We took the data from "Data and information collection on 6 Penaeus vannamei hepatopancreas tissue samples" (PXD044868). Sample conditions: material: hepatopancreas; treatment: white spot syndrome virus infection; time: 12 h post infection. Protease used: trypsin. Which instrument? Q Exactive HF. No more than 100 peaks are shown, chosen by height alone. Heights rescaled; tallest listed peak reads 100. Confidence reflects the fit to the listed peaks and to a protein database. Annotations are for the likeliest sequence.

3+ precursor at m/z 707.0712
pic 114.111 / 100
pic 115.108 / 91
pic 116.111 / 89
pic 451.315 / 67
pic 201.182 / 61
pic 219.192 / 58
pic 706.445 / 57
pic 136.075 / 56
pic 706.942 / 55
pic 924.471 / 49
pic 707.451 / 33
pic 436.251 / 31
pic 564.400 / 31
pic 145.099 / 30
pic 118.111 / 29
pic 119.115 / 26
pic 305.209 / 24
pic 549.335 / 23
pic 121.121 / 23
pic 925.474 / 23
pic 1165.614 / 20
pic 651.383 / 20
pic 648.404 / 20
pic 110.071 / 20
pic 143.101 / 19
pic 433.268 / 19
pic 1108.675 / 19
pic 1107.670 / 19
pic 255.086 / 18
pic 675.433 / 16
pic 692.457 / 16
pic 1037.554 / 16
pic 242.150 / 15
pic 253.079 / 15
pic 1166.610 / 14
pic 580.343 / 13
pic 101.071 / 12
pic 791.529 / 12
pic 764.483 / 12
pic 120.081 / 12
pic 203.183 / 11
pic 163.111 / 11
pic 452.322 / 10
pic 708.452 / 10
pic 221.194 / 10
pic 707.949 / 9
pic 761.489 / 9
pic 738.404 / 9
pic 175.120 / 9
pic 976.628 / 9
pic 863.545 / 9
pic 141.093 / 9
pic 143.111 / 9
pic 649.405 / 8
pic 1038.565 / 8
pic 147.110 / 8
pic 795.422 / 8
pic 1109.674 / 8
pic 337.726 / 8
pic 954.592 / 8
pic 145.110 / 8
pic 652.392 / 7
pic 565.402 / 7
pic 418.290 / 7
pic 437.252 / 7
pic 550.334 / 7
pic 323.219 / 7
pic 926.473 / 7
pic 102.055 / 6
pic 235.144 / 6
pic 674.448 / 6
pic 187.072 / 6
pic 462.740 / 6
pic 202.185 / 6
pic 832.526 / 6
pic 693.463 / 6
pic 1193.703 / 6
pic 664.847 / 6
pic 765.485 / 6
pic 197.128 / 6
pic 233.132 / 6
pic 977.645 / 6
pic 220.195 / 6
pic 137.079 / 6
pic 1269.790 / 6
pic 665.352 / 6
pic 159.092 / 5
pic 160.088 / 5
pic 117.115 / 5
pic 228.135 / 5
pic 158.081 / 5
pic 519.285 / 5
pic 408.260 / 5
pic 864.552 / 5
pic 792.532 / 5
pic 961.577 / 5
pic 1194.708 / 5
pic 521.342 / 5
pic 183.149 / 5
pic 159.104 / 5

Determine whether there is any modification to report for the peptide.
Yes, record an iTRAQ 8-plex tag on the N-terminus and an iTRAQ 8-plex tag on K13.

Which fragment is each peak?
451.315: y1
564.400: y2
692.457: y3
791.529: y4
954.592: y5
433.268: b1
580.343: b2
651.383: b3
738.404: b4
795.422: b5
924.471: b6
1037.554: b7
1165.614: b8
674.448: y3-H2O
675.433: y3-NH3
101.071: imm(Q)
102.055: imm(E)
136.075: imm(Y)
114.111: reporter ion
115.108: reporter ion
116.111: reporter ion
117.115: reporter ion
118.111: reporter ion
119.115: reporter ion
121.121: reporter ion
137.079: imm(Y) isotope
452.322: y1 isotope
565.402: y2 isotope
652.392: b3 isotope
693.463: y3 isotope
792.532: y4 isotope
925.474: b6 isotope
926.473: b6 2nd isotope
1038.565: b7 isotope
1166.610: b8 isotope

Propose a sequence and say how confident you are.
{"[iTRAQ8plex]-QFASGELQYVQLK[iTRAQ8plex]": 0.99}

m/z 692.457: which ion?
The identity of the m/z 692.457 peak is y3: the last 3 residues (QLK), charge 1+.

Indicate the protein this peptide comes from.
Twinfilin (C7M84_013451, A0A3R7M6G1), residues 163 to 175.